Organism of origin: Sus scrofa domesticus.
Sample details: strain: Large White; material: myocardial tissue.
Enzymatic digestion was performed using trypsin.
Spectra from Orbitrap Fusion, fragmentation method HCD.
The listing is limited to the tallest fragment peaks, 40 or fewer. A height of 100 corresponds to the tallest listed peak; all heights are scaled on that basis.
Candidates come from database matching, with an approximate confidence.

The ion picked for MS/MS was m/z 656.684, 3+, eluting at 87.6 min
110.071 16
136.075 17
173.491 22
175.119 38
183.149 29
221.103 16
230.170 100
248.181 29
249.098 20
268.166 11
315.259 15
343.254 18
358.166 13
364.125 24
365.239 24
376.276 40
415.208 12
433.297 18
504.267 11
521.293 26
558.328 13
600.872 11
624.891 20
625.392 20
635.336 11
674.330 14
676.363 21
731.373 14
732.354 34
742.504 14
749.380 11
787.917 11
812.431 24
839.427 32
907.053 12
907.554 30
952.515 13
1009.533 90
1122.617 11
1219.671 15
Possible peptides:
1) (+229.16)-QYNNPIGLYSAETLR (firm, 99%)
Formula: C85[13C]4H139N22[15N]O27 | Bond coverage: 9 of 14 | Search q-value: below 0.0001 | Order taken from the database: Q1-Y2, S10-L14
Assigned peaks: intact tag 230.170; y9 1009.533; y1 175.119; b4-NH3 732.354; y7 839.427; b2 521.293; y6 676.363; Y immonium 136.075; y11 1219.671; b4-H2O 731.373; y8 952.515; y10 1122.617; b4 749.380; b3 635.336; b2-NH3 504.267; internal-PIG 268.166